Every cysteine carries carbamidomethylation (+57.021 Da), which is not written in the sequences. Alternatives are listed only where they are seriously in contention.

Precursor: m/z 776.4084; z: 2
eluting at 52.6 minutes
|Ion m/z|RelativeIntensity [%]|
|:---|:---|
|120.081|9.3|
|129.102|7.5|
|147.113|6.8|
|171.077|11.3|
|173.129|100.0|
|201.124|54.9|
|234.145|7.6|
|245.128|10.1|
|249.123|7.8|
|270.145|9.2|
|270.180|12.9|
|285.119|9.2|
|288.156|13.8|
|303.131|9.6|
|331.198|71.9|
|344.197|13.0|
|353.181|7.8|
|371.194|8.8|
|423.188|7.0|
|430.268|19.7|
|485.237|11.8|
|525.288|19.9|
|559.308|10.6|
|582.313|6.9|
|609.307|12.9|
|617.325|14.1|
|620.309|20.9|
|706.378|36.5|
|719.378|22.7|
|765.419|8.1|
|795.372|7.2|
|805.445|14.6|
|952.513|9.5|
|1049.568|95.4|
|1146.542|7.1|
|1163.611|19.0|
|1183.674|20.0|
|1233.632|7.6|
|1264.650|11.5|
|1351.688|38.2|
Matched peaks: 120.081 -> imm F, 129.102 -> y1-H2O, 147.113 -> y1, 173.129 -> a2, 201.124 -> b2, 234.145 -> y2, 245.128 -> internal PF, 270.145 -> b3-H2O, 285.119 -> internal STN-H2O, 288.156 -> b3, 303.131 -> internal STN, 331.198 -> y3, 344.197 -> internal PFV, 371.194 -> b4-H2O, 430.268 -> y4, 485.237 -> b5-H2O, 525.288 -> y9²⁺, 559.308 -> y5, 582.313 -> y10²⁺, 620.309 -> internal PFVFE, 706.378 -> y6, 719.378 -> internal PFVFEV, 805.445 -> y7, 952.513 -> y8, 1049.568 -> y9, 1163.611 -> y10, 1264.650 -> y11, 1351.688 -> y12
Putative peptide: TVSTNPFVFEVPSK (0.99)
Modified residues: none | Theoretical neutral mass: 1550.7981 Da | Intensity explained: 84% | Bond coverage: 12 of 13 | Measured neutral mass: 1550.802 Da

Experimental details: The sample derives from Homo sapiens. Spectra were acquired by HCD fragmentation.